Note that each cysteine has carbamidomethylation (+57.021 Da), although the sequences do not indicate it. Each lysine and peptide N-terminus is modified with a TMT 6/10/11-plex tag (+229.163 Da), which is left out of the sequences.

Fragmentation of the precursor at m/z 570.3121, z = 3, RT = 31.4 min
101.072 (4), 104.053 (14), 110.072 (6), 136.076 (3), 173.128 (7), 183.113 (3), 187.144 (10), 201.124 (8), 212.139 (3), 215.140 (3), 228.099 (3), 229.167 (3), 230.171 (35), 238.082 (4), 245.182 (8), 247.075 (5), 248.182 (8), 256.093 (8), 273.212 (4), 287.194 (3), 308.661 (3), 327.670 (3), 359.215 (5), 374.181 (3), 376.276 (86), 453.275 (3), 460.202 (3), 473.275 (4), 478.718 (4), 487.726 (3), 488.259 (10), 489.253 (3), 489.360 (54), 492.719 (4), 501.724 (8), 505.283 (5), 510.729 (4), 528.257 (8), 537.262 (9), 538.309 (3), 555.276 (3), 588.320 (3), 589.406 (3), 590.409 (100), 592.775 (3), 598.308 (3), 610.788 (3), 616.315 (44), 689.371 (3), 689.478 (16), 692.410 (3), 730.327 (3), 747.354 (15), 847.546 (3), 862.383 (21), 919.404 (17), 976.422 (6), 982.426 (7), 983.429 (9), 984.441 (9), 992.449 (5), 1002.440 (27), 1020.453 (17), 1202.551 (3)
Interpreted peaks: immonium Q (101.072); immonium M (104.053); TV-CO internal (173.128); TV-H2O internal (183.113); TL-CO internal (187.144); TV internal (201.124); TL internal (215.140); intact tag (230.171); y_2++ (245.182); MD internal (247.075); y_3-NH3++ (287.194); b_1 (359.215); y_1 (376.276); y_7-NH3++ (473.275); b_2 (488.259); y_2 (489.360); y_8-H2O++ (538.309); a_3 (588.320); y_3 (590.409); b_3-H2O (598.308); b_3 (616.315); y_4 (689.478); b_4-NH3 (730.327); b_4 (747.354); y_6 (847.546); b_5 (862.383); b_6 (919.404); b_7-H2O (1002.440); b_7 (1020.453); b_9-H2O (1202.551)
Leading candidate: EEQMDGTVTLK, probability 0.99
Elemental formula: C67[13C]8H127N15[15N]2O25S | Matched intensity: 77% | Bonds covered: 10 of 10 | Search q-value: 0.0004 | Protein: DNA damage-binding protein 1 (Ddb1, Q3U1J4) | Protein positions: 288-298 | Observed mass: 1707.914 Da | Order not shown by the fragments: none

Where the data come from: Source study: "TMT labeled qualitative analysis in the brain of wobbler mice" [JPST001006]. Taxonomy: Mus musculus. The study compares brain proteomes of wobbler mice, a model of amyotrophic lateral sclerosis (ALS), with wild-type littermates. Samples were TMT-labelled, pooled and fractionated at high pH; each run is one fraction of the pooled mixture. The sample: material: brain; tmt mix: wobbler and wild type; fraction: 5. Proteins were subjected to digestion with trypsin. Measurements were performed with Q Exactive as the instrument.